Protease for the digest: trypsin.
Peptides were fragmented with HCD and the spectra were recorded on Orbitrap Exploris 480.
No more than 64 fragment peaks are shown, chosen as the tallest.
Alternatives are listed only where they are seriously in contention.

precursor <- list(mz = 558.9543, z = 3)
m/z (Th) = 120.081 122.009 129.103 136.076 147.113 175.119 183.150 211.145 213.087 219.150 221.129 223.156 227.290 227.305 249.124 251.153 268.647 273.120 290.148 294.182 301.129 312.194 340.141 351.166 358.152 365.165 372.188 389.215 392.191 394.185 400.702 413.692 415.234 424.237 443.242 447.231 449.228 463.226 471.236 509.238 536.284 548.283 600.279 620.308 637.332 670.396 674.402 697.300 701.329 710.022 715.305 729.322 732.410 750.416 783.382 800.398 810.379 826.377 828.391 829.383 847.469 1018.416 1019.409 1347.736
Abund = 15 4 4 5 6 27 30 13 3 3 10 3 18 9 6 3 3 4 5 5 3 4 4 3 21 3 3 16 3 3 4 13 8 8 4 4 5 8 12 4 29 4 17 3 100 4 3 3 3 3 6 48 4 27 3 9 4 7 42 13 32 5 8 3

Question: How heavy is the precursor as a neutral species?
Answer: Take the m/z, subtract 1.00728, multiply what remains by 3, and you get 1673.841 Da.

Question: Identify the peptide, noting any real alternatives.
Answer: GYHIEEVPITFVDR
Estimated confidence: 99%
Alternatives: nothing close

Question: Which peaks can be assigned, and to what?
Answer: 120.081 is imm F | 136.076 is imm Y | 175.119 is y1 | 183.150 is int(PI-CO) | 211.145 is int(PI) | 221.129 is int(TF-CO) | 223.156 is int(HI-CO) | 249.124 is int(TF) | 251.153 is int(HI) | 268.647 is y4(2+) | 273.120 is y2-NH3 | 290.148 is y2 | 294.182 is int(PIT-H2O) | 301.129 is int(YH) | 312.194 is int(PIT) | 340.141 is b3-H2O | 358.152 is b3 | 365.165 is b6(2+) | 372.188 is y3-NH3 | 389.215 is y3 | 415.234 is y7-H2O(2+) | 424.237 is y7(2+) | 443.242 is a4 | 463.226 is b8(2+) | 471.236 is b4 | 509.238 is int(HIEE) | 536.284 is y4 | 600.279 is b5 | 620.308 is y5-NH3 | 637.332 is y5 | 701.329 is a6 | 729.322 is b6 | 732.410 is y6-H2O | 750.416 is y6 | 800.398 is a7 | 810.379 is b7-H2O | 828.391 is b7 | 847.469 is y7